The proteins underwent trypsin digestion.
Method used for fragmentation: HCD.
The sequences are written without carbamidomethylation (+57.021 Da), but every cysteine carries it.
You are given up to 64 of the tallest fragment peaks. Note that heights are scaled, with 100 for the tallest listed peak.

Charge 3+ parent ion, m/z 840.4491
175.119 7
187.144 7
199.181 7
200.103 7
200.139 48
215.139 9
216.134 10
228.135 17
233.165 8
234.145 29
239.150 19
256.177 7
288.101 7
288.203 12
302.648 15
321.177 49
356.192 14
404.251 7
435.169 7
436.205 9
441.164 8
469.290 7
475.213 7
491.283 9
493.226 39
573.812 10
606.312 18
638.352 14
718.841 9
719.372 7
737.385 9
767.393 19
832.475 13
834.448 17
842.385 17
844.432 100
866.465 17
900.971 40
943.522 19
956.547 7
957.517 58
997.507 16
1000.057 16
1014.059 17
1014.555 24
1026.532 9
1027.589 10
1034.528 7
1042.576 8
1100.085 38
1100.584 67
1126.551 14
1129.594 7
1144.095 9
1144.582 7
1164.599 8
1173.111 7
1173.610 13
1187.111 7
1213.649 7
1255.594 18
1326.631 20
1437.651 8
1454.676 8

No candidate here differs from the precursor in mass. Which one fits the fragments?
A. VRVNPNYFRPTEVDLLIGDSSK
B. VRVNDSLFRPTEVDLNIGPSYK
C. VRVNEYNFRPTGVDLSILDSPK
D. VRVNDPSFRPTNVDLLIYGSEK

Select A (VRVNPNYFRPTEVDLLIGDSSK). Matched b and y ions stand at 17 for A, 3 for B, 3 for C and 3 for D.

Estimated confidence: near certain
Assignments: 234.145 -> y2 | 321.177 -> y3 | 436.205 -> y4 | 493.226 -> y5 | 606.312 -> y6 | 832.475 -> y8 | 256.177 -> b2 | 469.290 -> b4 | 573.812 -> b9²⁺ | 737.385 -> b12²⁺ | 844.432 -> b14²⁺ | 900.971 -> b15²⁺ | 957.517 -> b16²⁺ | 1014.059 -> b17²⁺ | 1042.576 -> b18²⁺ | 1100.085 -> b19²⁺ | 1187.111 -> b21²⁺ | 216.134 -> y2-H2O | 475.213 -> y5-H2O | 239.150 -> b2-NH3 | 1129.594 -> b9-NH3 | 834.448 -> parent-H2O³⁺ | 1014.555 -> b17²⁺+i | 1100.584 -> b19²⁺+i
Another precursor seems to contribute: NIQAEEMVEFSSGLK/2 at m/z 841.41, with 228.135 -> b2 | 356.192 -> b3 | 404.251 -> y4 | 491.283 -> y5 | 638.352 -> y6 | 767.393 -> y7 | 866.465 -> y8 | 997.507 -> y9 | 1126.551 -> y10 | 1255.594 -> y11 | 1326.631 -> y12 | 1454.676 -> y13